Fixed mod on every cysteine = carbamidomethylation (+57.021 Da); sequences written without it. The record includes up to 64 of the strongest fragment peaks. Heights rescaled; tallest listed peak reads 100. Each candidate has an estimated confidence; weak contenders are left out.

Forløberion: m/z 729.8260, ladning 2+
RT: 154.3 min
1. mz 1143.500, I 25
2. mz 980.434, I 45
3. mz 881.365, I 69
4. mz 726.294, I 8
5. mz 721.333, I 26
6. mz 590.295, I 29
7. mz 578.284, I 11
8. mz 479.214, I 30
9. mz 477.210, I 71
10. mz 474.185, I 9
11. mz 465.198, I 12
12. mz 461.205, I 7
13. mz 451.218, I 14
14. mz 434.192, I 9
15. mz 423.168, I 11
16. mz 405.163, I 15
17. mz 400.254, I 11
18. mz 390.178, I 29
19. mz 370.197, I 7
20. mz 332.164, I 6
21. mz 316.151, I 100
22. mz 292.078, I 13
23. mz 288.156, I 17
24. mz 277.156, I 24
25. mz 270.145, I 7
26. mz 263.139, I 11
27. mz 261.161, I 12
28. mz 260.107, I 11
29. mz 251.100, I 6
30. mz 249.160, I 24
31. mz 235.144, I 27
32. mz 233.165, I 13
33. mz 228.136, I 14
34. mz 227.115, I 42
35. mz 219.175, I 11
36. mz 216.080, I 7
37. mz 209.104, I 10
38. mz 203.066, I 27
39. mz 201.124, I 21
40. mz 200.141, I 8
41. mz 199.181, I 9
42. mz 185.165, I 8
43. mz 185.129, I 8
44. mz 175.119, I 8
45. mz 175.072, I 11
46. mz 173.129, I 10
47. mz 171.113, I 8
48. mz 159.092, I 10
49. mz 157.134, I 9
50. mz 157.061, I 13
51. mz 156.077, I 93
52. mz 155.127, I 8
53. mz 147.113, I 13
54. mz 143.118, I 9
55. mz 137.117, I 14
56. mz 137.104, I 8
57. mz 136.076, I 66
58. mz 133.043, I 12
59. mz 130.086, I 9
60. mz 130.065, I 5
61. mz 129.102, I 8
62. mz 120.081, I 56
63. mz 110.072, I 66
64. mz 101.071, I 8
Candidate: SDIYVCMISYAH
How sure: high
Modified residues: only the fixed ones
Elemental formula: C64H95N15O20S2
Backbone bonds with an ion: 10 of 11
Source protein: Rab GDP dissociation inhibitor alpha (GDI1, P31150)
Position in protein: 330-341
Organism: Homo sapiens
Observed mass: 1457.637 Da
Stretches of unproven order: S1-D2
Peaks accounted for: imm(H) at 110.072, imm(C(cam)) at 133.043, imm(Y) at 136.076, y1 at 156.077, IS-CO internal at 173.129, a2 at 175.072, IS internal at 201.124, b2 at 203.066, y2-H2O at 209.104, y2 at 227.115, YV-CO internal at 235.144, IY-CO internal at 249.160, VC internal at 260.107, YV internal at 263.139, IY internal at 277.156, a3 at 288.156, CM internal at 292.078, b3 at 316.151, MIS internal at 332.164, y3 at 390.178, CMI internal at 405.163, YVC internal at 423.168, a4 at 451.218, b4-H2O at 461.205, y4 at 477.210, b4 at 479.214, b5 at 578.284, y5 at 590.295, y6 at 721.333, y7 at 881.365, y8 at 980.434, y9 at 1143.500

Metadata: Sampled organism(s): Homo sapiens. Formalin-fixed paraffin-embedded tumor tissues from 20 patients with diffuse large B-cell lymphoma were profiled by super-SILAC spike-in proteomics with hybrid label-free quantification to test whether protein expression segregates the cell-of-origin subtypes (ABC vs GCB). Each patient sample was fractionated into six strong anion exchange fractions, and support vector machines were used to select discriminating proteins. Experimental condition: material: formalin-fixed paraffin-embedded tumor tissue; clinical group: diffuse large B-cell lymphoma; mixed: patient tumor and super-SILAC cell line standard; extract: tryptic peptides, strong anion exchange fractionation. The peptide ions were fragmented by HCD.